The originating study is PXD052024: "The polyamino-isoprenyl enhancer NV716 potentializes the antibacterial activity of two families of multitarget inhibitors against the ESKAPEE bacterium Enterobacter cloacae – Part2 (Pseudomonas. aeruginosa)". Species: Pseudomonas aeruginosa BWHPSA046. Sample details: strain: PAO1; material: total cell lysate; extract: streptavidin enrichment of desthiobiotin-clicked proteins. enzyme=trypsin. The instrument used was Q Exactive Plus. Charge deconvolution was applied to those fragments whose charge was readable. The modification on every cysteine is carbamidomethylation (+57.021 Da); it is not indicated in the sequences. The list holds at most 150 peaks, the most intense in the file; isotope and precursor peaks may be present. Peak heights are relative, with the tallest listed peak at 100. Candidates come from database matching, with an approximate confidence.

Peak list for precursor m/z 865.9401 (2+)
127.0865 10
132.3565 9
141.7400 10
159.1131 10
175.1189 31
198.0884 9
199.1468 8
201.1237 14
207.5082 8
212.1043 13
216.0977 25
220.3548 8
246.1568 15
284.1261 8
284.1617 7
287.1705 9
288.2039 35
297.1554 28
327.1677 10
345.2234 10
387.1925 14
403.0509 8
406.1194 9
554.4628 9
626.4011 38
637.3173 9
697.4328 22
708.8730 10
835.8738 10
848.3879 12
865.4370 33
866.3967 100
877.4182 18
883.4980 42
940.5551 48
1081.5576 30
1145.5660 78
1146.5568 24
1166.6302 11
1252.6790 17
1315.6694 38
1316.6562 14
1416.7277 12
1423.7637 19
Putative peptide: GASVTGIDM[Oxidation]GEAPLAVAR (0.99)
PTMs: oxidation on M9 | Monoisotopic mass: 1729.8669 Da | Error: -0.7 ppm | Intensity explained: 42% | Backbone bonds with an ion: 10 of 17 | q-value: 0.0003 | From protein: Ubiquinone biosynthesis O-methyltransferase (ubiG, Q9HZ63) | Taxon: Pseudomonas aeruginosa | Stretches of unproven order: G1-S3, G6-I7, D8-M9, G10-E11, P13-A15
Annotation: 1145.5660 y11, 883.4980 y9, 626.4011 y6, 1315.6694 y13, 175.1189 y1, 297.1554 b4-H2O, 216.0977 b3, 697.4328 y7, 246.1568 y2, 201.1237 VT internal, 1416.7277 y14, 848.3879 b9, 345.2234 y3, 708.8730 y14++, 198.0884 b3-H2O